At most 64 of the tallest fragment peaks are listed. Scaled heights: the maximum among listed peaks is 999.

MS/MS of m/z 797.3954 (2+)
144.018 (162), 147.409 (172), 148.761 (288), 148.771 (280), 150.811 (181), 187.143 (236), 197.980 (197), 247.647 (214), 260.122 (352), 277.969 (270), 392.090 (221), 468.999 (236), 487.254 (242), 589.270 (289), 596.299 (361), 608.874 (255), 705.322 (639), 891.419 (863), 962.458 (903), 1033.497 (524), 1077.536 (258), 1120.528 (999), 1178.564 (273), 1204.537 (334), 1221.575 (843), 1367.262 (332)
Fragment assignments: b3 = 260.122 | y6 = 705.322 | y8 = 891.419 | y9 = 962.458 | y10 = 1033.497 | y11 = 1120.528 | y12-NH3 = 1204.537 | y12 = 1221.575
Sequences that fit: {"TASLTSAASVDGNR[+0.9840]SR": "likely", "TASLTSAASVDGNRSR[+0.9840]": "unlikely"}

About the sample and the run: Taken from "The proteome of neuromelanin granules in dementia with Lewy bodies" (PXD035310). Derived from Homo sapiens. For digestion, trypsin was used. Peptides were fragmented with HCD and the spectra were recorded on Orbitrap Fusion Lumos.